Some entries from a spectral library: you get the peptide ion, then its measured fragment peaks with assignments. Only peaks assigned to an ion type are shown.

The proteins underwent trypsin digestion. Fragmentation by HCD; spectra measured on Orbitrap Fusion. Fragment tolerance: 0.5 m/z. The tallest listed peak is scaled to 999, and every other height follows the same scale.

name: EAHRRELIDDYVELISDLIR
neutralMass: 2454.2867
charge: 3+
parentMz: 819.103
mz: [136.03, 175.10, 201.06, 390.20, 401.31, 500.15, 560.84, 618.32, 716.37, 813.12, 870.58, 970.57, 1028.19, 1220.61, 1221.61, 1335.60]
ab: [450, 388, 224, 180, 238, 136, 835, 921, 206, 437, 999, 284, 422, 583, 303, 144]
label: ["immonium Y", "y1", "b2", "b6²⁺", "y3", "b12³⁺", "b9²⁺", "b10²⁺", "y6", "parent-H2O³⁺", "b14²⁺", "b16²⁺", "b17²⁺", "y10", "y10 isotope", "y11"]
Confidence: 99%